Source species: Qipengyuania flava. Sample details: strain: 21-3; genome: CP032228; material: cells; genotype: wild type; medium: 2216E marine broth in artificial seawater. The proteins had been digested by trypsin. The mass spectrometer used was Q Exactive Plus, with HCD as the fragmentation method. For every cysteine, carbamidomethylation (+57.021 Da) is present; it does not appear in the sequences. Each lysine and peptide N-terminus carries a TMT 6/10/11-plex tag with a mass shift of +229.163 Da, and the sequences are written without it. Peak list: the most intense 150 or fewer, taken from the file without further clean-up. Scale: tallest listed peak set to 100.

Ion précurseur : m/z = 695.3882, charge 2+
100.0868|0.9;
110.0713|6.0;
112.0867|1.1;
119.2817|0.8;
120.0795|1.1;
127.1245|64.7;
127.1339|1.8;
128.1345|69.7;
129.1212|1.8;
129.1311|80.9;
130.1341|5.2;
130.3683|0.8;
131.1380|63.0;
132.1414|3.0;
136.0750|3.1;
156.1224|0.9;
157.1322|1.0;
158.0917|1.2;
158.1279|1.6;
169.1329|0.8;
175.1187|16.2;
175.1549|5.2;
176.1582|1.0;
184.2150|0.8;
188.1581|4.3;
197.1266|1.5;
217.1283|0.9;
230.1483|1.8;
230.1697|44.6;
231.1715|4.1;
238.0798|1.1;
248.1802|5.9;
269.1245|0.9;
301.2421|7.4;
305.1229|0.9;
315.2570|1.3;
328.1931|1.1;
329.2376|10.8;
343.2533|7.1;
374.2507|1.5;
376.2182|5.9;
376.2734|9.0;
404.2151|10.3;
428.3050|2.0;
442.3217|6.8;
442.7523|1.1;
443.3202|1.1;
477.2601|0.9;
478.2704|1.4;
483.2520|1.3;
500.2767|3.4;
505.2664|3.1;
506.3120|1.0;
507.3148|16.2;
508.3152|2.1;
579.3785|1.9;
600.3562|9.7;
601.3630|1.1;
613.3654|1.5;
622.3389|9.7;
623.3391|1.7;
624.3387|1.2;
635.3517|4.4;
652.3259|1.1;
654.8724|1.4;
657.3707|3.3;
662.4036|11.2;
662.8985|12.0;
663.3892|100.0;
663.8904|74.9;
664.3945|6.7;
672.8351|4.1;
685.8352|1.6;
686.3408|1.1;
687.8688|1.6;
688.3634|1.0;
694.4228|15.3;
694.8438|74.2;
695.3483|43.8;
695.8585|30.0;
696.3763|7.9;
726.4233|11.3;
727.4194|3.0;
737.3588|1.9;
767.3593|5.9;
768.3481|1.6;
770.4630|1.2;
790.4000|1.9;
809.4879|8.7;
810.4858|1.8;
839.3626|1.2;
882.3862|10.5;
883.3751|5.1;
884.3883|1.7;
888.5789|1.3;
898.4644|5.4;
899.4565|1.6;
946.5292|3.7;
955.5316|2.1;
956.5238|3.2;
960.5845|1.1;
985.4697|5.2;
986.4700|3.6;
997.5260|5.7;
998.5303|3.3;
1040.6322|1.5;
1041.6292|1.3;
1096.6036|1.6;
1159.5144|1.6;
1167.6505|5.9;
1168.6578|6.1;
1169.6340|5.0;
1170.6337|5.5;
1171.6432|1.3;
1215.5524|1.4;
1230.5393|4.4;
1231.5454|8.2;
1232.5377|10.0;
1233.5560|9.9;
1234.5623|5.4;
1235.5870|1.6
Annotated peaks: R-NH3 immonium 112.0867 | reporter ion 127.1245 | reporter ion 127.1339 | reporter ion 128.1345 | reporter ion 129.1311 | reporter ion 130.1341 | reporter ion 131.1380 | reporter ion 13C 132.1414 | y1-NH3 158.0917 | y1 175.1187 | cleaved tag 230.1697 | cleaved tag 13C 231.1715 | a1 301.2421 | y2-NH3 305.1229 | b1 329.2376 | b2 428.3050 | b4 600.3562 | b4 13C 601.3630 | b5 657.3707 | precursor-CH4SO²⁺ 663.3892 | precursor-CH4SO²⁺ 13C 663.8904 | precursor-CH4SO²⁺ 13C2 664.3945 | y7-CH4SO 726.4233 | b6 770.4630 | b8 955.5316
Sequence: VVGDGINAIM[Oxidation]R
Certainty: 90%
Other possibilities: none
Modified residues: oxidation on M10
Formula: C56[13C]4H105N16[15N]O18S
Monoisotopic mass: 1388.7649 Da
Precursor error: -2.2 ppm
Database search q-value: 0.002
Probably co-isolated: LVHPVIPVER (2+), giving b2 442.3217 | b3 579.3785 | y5 613.3654 | y7 809.4879 | b6 888.5789